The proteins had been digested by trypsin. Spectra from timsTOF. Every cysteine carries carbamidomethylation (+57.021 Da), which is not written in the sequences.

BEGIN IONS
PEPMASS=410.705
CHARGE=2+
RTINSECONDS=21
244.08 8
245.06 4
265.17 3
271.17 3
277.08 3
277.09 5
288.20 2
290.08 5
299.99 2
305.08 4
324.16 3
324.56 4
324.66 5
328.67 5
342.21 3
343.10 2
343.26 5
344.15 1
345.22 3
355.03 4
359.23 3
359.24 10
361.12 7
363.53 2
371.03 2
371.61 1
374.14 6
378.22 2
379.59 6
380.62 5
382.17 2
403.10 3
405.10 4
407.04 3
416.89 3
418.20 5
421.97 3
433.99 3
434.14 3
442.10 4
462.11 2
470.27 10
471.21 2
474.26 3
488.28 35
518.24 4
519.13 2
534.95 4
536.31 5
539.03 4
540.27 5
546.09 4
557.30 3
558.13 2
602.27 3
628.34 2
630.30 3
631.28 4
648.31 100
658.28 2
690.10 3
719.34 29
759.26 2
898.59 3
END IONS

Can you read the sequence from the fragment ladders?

The neutral mass calculated from the precursor m/z 410.705 and charge 2+ is 819.395 Da.

From the C-terminus, the y series, with water plus one proton (19.018) as its origin:
y2 288.20: +269.18 = possibly L/I + R
y3 359.24: +71.04 = A
y4 488.28: +129.04 = E
y5 648.31: +160.03 = C(+57.02)
y6 719.34: +71.03 = A
End of the y ladder to MH+: 101.06 = T

The steps fix TACEA[269.18 Da], where a mass stands for residues that they leave open.

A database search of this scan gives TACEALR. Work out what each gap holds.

LR accounts for the 269.18 gap (calc. 269.185).
The peptide's calculated mass is 819.391 Da.

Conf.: high
Matched peaks: 288.20: y2 +LR; 359.24: y3 +A; 488.28: y4 +E; 648.31: y5 +C; 324.66: y5 2+; 719.34: y6 +A; 271.17: y2-NH3; 342.21: y3-NH3; 470.27: y4-H2O; 630.30: y5-H2O; 631.28: y5-NH3; 290.08: internal CE; 343.10: internal ACE-H2O; 361.12: internal ACE